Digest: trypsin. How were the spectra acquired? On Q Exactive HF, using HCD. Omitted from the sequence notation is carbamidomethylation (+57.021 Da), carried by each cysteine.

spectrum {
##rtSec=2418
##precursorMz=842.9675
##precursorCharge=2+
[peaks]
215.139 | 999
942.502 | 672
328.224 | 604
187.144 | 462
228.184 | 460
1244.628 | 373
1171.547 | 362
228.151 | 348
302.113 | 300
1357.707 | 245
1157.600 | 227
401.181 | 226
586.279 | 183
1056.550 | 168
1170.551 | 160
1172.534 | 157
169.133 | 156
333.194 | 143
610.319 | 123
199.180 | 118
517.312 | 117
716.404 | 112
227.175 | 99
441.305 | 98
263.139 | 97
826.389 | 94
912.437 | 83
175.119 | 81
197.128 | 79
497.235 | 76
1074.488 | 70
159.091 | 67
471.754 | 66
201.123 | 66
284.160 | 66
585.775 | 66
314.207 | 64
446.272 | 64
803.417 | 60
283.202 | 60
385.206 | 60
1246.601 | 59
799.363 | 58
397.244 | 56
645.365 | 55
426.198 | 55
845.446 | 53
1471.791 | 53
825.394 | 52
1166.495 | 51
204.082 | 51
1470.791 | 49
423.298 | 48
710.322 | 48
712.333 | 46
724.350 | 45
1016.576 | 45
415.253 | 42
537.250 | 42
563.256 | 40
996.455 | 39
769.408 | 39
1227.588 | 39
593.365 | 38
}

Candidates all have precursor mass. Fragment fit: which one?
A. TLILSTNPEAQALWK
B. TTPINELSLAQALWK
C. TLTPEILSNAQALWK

A: TLILSTNPEAQALWK. b and y ions that find a matching peak: 16 for A, 7 for B and 7 for C.

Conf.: 99%
Assignments: [(159.091, "immonium W"), (187.144, "a2"), (197.128, "b2-H2O"), (199.180, "LI-CO internal"), (201.123, "LS internal"), (215.139, "b2"), (227.175, "LI internal"), (314.207, "ILS internal"), (328.224, "b3"), (333.194, "y2"), (415.253, "ILST internal"), (423.298, "b4-H2O"), (426.198, "PEAQ internal"), (441.305, "b4"), (446.272, "y3"), (471.754, "y8++"), (497.235, "PEAQA internal"), (517.312, "y4"), (610.319, "PEAQAL internal"), (645.365, "y5"), (716.404, "y6"), (845.446, "y7"), (942.502, "y8"), (1056.550, "y9"), (1157.600, "y10"), (1227.588, "y11-NH3"), (1244.628, "y11"), (1357.707, "y12"), (1470.791, "y13"), (1471.791, "y13 isotope")]